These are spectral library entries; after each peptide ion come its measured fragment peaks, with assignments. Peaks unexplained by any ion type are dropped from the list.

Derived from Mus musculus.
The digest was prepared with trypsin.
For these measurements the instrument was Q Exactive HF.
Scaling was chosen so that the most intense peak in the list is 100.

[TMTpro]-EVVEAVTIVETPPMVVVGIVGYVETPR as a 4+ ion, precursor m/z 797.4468
136.076   78 (imm(Y)), 175.119   21 (y1+), 255.145   10 (y2-NH3+), 272.172   21 (y2+), 305.214   31 (intact tag),
326.153   11 (int(PPM)), 373.220   22 (y3+), 425.222   45 (int(PPMV)), 524.290   33 (int(PPMVV)), 533.326   20 (b2+),
601.330   19 (y5+), 632.395   36 (b3+), 761.437   76 (b4+), 764.394   31 (y6+), 821.416   100 (y7+),
832.473   86 (b5+), 856.974   22 (y16++), 920.484   59 (y8+), 931.543   42 (b6+), 1014.580   51 (b7-H2O+),
1032.591   18 (b7+), 1090.591   51 (y10+), 1127.660   18 (b8-H2O+), 1189.661   31 (y11+), 1288.730   16 (y12+)
Match probability: 99%

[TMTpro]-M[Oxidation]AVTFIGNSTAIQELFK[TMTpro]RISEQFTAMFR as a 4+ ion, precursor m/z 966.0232
120.081   100 (imm(F)), 175.119   36 (y1+), 305.214   24 (intact tag), 362.205   24 (int(TFI)), 452.249   18 (b1+),
459.288   18 (b2-CH4SO+), 523.287   29 (b2+), 558.357   23 (b3-CH4SO+), 622.356   34 (b3+), 659.405   53 (b4-CH4SO+),
705.393   30 (b4-H2O+), 723.403   47 (b4+), 806.474   29 (b5-CH4SO+), 870.472   46 (b5+), 900.440   21 (y7+),
1039.580   18 (y14++), 1159.622   17 (y16-NH3++), 1168.131   37 (y16++), 1224.672   27 (y17++), 1260.193   27 (y18++),
1310.716   24 (y19++), 1354.235   22 (y20++), 1411.255   24 (y21++), 1431.254   19 (y22-NH3++), 1439.764   74 (y22++),
1496.307   18 (y23++), 1620.364   17 (y25++)
Match probability: 99%

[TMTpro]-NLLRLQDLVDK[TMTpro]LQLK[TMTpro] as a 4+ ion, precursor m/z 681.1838
305.214   40 (intact tag), 401.266   15 (b4++), 419.257   21 (b1+), 451.320   100 (y1+), 532.341   37 (b2+),
564.404   47 (y2+), 579.351   65 (b7++), 619.427   30 (y5++), 635.895   11 (b8++), 645.428   17 (b3+),
675.437   11 (y3-NH3+), 676.940   11 (y6++), 685.428   14 (b9++), 692.463   31 (y3+), 742.941   50 (b10++),
783.019   11 (y8++), 783.522   12 (b4-H2O+), 784.500   30 (b4-NH3+), 805.546   22 (y4+), 831.523   14 (y9-H2O++),
897.586   11 (b5-NH3+), 1140.668   13 (b7-NH3+), 1157.696   47 (b7+), 1484.876   44 (b10+)
Match probability: 99%

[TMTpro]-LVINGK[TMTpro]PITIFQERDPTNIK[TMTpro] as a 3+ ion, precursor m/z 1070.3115
305.214   48 (intact tag), 390.303   34 (a1+), 418.298   100 (b1+), 451.320   44 (y1+), 489.372   9 (a2+),
490.330   7 (int(GK[TMTpro])), 517.367   80 (b2+), 564.404   15 (y2+), 574.342   7 (y7++), 604.374   7 (int(NGK[TMTpro])),
617.413   20 (b6++), 630.451   38 (b3+), 678.447   9 (y3+), 717.459   8 (int(INGK[TMTpro])), 722.481   5 (b8++),
744.494   16 (b4+), 801.516   8 (b5+), 876.547   63 (y5+), 988.562   12 (y14++), 991.573   8 (y6+),
1064.639   18 (precursor-NH3+++), 1147.678   11 (y7+), 1167.195   24 (b15++), 1205.823   10 (a6+), 1233.221   11 (y16++),
1233.816   33 (b6+), 1290.244   13 (y17++), 1323.260   5 (b18++), 1346.786   11 (y18++), 1379.807   5 (b19++),
1396.318   9 (y19++), 1404.779   5 (y9+), 1551.845   16 (y10+), 1664.929   8 (y11+), 1765.977   13 (y12+),
1959.091   6 (y14-NH3+), 1976.115   53 (y14+), 2333.386   7 (b15+)
Match probability: 99%

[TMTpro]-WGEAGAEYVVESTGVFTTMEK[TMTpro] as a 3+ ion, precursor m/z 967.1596
120.081   14 (imm(F)), 136.076   71 (imm(Y)), 171.149   4 (int(VV-CO)), 199.144   4 (int(VV)), 201.087   7 (int(EA)),
201.123   3 (int(VE-CO)), 229.118   8 (int(VE)), 235.144   4 (int(YV-CO)), 249.123   3 (int(FT)), 258.108   6 (int(GEA)),
263.139   4 (int(YV)), 305.214   11 (intact tag), 329.145   3 (int(EAGA)), 451.320   50 (y1+), 491.294   12 (b1+),
562.352   6 (y2-H2O+), 580.363   38 (y2+), 677.358   16 (b3+), 711.403   24 (y3+), 748.395   16 (b4+),
805.417   22 (b5+), 812.451   21 (y4+), 848.459   3 (a6+), 876.454   24 (b6+), 913.499   21 (y5+),
977.502   4 (a7+), 987.487   3 (b7-H2O+), 1005.496   100 (b7+), 1042.557   3 (y6-H2O+), 1060.568   22 (y6+),
1140.564   6 (a8+), 1159.636   4 (y7+), 1168.560   51 (b8+), 1216.657   9 (y8+), 1267.628   33 (b9+),
1366.696   11 (b10+), 1404.738   3 (y10+), 1495.739   5 (b11+)
Match probability: 99%